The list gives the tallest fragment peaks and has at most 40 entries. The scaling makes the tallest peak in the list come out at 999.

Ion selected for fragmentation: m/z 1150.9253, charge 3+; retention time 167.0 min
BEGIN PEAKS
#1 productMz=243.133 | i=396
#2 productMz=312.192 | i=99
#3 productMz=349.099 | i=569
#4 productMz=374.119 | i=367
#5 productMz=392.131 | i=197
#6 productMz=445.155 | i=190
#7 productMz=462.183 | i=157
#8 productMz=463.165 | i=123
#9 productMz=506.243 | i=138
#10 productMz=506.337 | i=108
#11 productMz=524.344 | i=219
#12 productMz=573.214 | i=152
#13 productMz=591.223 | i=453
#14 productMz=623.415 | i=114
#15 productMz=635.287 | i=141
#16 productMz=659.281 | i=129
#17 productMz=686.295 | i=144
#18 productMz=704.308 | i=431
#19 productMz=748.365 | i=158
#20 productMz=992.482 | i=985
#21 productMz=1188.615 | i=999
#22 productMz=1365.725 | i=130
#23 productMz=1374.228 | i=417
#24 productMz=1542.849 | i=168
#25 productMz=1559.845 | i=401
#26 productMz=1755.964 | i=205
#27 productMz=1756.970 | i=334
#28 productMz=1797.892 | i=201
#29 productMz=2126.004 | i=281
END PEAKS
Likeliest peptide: ELC[Methylthio]AQLPITVLVNNVGQSHSIPVPFLETEEK
Probability correct: 90%
Next best: none
Modifications: methylthio (MMTS) blocking on C3; Precursor error: -1.0 ppm; Cleavages seen: 11 of 30; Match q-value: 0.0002; Source protein: Very-long-chain 3-oxoacyl-CoA reductase (IFA38, P38286); Species: Saccharomyces cerevisiae; Observed mass: 3449.754 Da
Interpreted peaks: y4 at 506.243, y5 at 635.287, y6 at 748.365, y8 at 992.482, y10 at 1188.615, y16 at 1797.892, y25²⁺ at 1374.228, b2 at 243.133, b3 at 392.131, b4 at 463.165, b5 at 591.223, b6 at 704.308, y25-NH3²⁺ at 1365.725, b3-H2O at 374.119, b4-H2O at 445.155, b5-H2O at 573.214, b6-H2O at 686.295, PIT internal at 312.192, C[Methylthio]AQ internal at 349.099, LC[Methylthio]AQ internal at 462.183, PITVL internal at 524.344

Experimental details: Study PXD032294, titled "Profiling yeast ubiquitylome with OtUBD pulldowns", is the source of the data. Biological source: Saccharomyces cerevisiae. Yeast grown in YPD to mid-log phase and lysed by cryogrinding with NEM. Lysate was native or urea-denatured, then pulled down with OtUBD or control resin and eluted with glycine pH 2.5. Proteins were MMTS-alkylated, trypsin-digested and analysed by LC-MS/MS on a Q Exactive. Sample details: material: whole cell lysate, affinity pulldown eluate; medium: YPD; time: mid-exponential phase. Cleavage enzyme: trypsin. Data acquired on Q Exactive.